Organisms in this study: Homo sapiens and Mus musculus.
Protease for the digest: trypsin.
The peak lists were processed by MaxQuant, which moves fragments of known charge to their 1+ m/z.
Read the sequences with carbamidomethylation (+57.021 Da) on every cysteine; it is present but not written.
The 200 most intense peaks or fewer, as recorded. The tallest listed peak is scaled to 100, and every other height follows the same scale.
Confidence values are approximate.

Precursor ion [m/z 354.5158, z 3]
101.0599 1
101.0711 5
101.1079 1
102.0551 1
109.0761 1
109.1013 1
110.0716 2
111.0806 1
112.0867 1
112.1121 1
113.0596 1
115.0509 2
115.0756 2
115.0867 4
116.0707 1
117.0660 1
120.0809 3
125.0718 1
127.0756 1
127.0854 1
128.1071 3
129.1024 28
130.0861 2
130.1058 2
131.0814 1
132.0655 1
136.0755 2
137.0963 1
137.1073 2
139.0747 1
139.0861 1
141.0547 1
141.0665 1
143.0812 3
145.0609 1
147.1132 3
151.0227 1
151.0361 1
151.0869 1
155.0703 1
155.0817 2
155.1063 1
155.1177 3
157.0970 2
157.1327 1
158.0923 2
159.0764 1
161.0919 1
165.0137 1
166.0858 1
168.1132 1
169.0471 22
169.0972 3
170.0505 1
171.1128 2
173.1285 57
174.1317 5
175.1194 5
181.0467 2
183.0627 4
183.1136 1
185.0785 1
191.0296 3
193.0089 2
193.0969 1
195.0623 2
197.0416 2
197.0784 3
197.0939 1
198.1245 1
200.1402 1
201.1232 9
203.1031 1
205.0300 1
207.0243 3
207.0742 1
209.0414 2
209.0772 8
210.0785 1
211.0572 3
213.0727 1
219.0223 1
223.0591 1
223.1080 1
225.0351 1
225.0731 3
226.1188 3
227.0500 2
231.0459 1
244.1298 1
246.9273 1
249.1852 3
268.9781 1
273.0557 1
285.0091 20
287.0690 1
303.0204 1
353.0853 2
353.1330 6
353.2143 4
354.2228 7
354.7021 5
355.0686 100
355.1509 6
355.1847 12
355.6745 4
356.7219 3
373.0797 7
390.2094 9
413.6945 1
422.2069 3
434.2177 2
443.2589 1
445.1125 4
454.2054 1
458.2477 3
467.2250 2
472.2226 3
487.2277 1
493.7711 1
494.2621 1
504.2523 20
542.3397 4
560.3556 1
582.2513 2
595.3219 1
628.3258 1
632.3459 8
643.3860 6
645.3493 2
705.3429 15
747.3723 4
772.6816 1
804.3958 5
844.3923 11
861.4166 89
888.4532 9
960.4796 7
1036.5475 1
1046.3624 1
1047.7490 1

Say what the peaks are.
175.12 = y1 +R, 390.21 = y4 +GGT, 504.25 = y5 +N, 632.35 = y6 +K, 747.37 = y7 +D, 804.40 = y8 +G, 861.42 = y9 +G, 960.48 = y10 +V, 201.12 = b2 +TV, 158.09 = y1-NH3, 487.23 = y5-NH3, 844.39 = y9-NH3, 422.21 = y9-H2O²⁺, 183.11 = b2-H2O, 173.13 = a2, 115.05 = GG internal, 129.10 = VG-CO internal, 131.08 = GT-CO internal, 141.07 = GT-H2O internal, 157.10 = VG internal, 159.08 = GT internal, 244.13 = DK internal, 101.11 = imm(K), 112.09 = imm(R-NH3), 130.11 = VG-CO internal M+1, 174.13 = a2 M+1

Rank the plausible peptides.
TVGGDKNGGTR [secure]

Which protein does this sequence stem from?
Large ribosomal subunit protein eL6 (Rpl6, P47911, Mus musculus), residues 103 to 113.

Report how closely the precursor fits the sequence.
The error is -0.5 ppm relative to the theoretical m/z of 354.5160.

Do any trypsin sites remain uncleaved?
Missed after K6; count 1.